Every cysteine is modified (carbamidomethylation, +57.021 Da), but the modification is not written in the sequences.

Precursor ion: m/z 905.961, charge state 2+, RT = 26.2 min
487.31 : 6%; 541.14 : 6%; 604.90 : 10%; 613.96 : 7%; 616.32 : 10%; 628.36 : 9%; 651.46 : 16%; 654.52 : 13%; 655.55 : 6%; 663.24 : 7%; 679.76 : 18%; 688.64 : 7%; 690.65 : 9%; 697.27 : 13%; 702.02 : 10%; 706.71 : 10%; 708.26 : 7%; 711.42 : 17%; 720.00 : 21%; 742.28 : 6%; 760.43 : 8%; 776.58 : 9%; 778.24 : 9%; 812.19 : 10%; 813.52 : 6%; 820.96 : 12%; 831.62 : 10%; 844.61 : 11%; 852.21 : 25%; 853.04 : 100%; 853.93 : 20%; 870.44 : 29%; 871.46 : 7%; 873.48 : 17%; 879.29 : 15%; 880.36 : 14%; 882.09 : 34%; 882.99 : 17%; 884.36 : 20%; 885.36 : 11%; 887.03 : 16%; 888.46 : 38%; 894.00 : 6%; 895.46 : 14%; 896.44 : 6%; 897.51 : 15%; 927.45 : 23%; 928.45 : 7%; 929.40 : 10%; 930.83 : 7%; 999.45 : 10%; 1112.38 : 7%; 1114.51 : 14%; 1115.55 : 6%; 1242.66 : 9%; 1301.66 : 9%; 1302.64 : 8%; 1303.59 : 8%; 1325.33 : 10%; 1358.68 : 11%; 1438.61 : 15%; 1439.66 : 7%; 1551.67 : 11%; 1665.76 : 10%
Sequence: GLTCHQDDANNVIIIK
Match probability: 0.99
Modifications: only the fixed ones | Calculated mass: 1809.9043 Da | Order taken from the database: G1-L2, T3-H5, N11-V12, I15-K16
Fragment ions: b8 927.45; b13 2+ 720.00; b13 1438.61; y10 1114.51; b6 697.27; y14 2+ 820.96; b14 1551.67; y9 999.45; y11 1242.66; b12 2+ 663.24; b10 1112.38; b8 isotope 928.45; b13 isotope 1439.66; a5 541.14; y7 813.52; y10 isotope 1115.55

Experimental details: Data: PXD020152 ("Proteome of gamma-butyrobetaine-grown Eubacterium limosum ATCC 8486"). The sample under study is from Eubacterium limosum. Conditions of this sample: strain: ATCC 8486; genome: CP019962.1; material: cells; treatment: gamma-butyrobetaine as growth substrate; dose: 50 mM; medium: defined anaerobic low salt medium. The peptides result from digestion with trypsin. MS used: Orbitrap Fusion. Fragment masses are of low resolution, good to about 0.5 m/z.